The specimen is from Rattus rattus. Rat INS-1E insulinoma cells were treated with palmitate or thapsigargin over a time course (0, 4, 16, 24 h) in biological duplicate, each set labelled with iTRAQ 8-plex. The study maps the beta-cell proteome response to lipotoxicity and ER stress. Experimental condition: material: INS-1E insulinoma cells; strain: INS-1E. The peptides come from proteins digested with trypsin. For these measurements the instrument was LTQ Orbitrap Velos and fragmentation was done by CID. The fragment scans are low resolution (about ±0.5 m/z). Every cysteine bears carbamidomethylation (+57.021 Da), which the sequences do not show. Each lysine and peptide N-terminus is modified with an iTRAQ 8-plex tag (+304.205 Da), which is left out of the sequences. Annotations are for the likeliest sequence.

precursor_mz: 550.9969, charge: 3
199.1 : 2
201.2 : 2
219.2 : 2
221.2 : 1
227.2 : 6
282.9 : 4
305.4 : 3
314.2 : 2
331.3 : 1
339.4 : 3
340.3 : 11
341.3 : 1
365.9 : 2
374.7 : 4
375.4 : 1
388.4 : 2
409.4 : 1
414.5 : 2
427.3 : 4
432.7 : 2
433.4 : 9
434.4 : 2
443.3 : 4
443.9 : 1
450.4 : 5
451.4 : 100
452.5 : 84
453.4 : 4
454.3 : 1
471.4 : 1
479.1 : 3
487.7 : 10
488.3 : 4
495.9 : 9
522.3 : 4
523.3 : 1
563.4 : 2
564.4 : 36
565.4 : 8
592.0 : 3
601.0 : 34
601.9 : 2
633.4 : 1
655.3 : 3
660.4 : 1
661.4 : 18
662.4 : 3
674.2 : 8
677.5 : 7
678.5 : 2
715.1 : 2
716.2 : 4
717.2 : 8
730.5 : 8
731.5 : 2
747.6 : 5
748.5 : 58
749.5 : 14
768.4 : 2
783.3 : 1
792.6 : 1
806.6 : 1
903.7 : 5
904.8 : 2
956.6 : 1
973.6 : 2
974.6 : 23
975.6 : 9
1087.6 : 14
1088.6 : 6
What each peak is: y(2)^2 at 282.9, y(3)^2 at 339.4, b(4)-H2O^2 at 365.9, b(4)^2 at 374.7, b(5)-H2O^2 at 414.5, b(1) or y(1)-H2O at 433.4, y(1) at 451.4, b(6)^2 at 487.7, y(6)^2 at 495.9, y(2) at 564.4, y(2) isotope at 565.4, b(8)-H2O^2 at 592.0, b(8)^2 at 601.0, b(3) at 661.4, b(3) isotope at 662.4, y(3) at 677.5, y(3) isotope at 678.5, b(4)-H2O at 730.5, b(4) at 748.5, b(4) isotope at 749.5, y(4) at 806.6, y(5) at 903.7, y(5) isotope at 904.8, y(6)-NH3 at 973.6, b(6) at 974.6, b(6) isotope at 975.6, b(7) at 1087.6, b(7) isotope at 1088.6
Assignment: QDLSPELLK
Chance of being right: 0.90
Other contenders: none
Modifications: only the fixed ones
Elemental formula: C60[13C]14H127N17[15N]2O22
Calculated monoisotopic mass: 1649.9813 Da
Error: -7.5 ppm
Share of listed intensity explained: 67%
Neutral mass: 1649.969 Da
Order taken from the database: Q1-L3